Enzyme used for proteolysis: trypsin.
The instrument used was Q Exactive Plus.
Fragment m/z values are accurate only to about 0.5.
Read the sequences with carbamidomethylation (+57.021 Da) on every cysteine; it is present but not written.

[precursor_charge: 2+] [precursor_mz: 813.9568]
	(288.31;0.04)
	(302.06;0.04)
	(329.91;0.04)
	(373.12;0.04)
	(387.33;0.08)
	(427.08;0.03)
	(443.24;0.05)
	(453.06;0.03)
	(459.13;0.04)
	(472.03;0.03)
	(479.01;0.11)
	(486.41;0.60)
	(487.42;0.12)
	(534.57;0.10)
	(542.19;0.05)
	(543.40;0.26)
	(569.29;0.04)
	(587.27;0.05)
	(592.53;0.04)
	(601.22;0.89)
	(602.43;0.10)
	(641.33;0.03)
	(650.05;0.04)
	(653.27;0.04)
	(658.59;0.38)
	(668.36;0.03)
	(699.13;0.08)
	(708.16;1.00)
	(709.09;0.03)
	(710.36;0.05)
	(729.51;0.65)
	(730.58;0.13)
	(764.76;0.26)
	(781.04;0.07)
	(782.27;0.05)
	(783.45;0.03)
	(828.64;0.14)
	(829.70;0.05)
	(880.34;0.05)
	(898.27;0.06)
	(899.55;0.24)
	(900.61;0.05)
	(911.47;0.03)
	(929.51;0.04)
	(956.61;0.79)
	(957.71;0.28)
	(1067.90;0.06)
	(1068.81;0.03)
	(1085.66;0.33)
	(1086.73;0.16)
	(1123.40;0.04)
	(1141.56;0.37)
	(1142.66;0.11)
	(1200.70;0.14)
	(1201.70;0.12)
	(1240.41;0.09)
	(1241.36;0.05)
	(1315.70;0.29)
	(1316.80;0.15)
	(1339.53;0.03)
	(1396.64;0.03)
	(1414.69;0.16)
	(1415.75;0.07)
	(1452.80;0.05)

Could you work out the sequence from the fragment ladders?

A neutral mass of 1625.899 Da follows from the precursor at m/z 813.9568 with charge 2+.

y series from the C-terminal end, starting value H2O + H+ (19.018):
y2 288.31: +269.29 = a gap, perhaps L/I + R
y3 387.33: +99.02 = V
y4 486.41: +99.08 = V
y6 729.51: +243.10 = a gap, perhaps D + K/Q, or E + N, or G + W, or R + S
y7 828.64: +99.13 = V
y8 899.55: +70.91 = A
y9 956.61: +57.06 = G
y10 1085.66: +129.05 = E
y11 1200.70: +115.04 = D
y12 1315.70: +115.00 = D
y13 1414.69: +98.99 = V
Between the last y ion and the whole peptide (MH+): 212.22 = a gap, perhaps D + P, or L/I + V

Starting from a proton (1.007), the b series reads from the N-terminus:
b? 542.19: +541.18 = a gap, not read here
b? 1141.56: +599.37 = a gap, not read here
b? 1452.80: +311.24 = a gap, not read here
Step from the last b ion to MH+ less water: 156.10 = R

b 1452.80 plus y 288.31 differs from the neutral mass plus two protons by 113.20 = L/I

What the steps support is [gap 212.22]VDDEGAV[gap 243.10]VVLR; they leave the rest open. L = Leu or Ile.

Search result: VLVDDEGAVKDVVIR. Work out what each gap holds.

212.22: VL, 212.152 by calculation
243.10: KD, 243.122 by calculation
Peptide mass: 1625.899 Da (calculated).

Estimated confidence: 99%
Peak labels: y2 = 288.31, y3 = 387.33, y4 = 486.41, y6 = 729.51, y7 = 828.64, y8 = 899.55, y9 = 956.61, y9^2+ = 479.01, y10 = 1085.66, y10^2+ = 543.40, y11 = 1200.70, y12 = 1315.70, y12^2+ = 658.59, y13 = 1414.69, y13^2+ = 708.16, y14^2+ = 764.76, b5 = 542.19, b11 = 1141.56, b14 = 1452.80, y10-H2O^2+ = 534.57, y13-H2O^2+ = 699.13, b6-H2O = 653.27, b7-H2O = 710.36, y5 or y11^2+ = 601.22, y4 13C = 487.42, y6 13C = 730.58, y7 13C = 829.70, y8 13C = 900.61, y9 13C = 957.71, y10 13C = 1086.73, b11 13C = 1142.66, y11 13C = 1201.70, y12 13C = 1316.80, y13 13C = 1415.75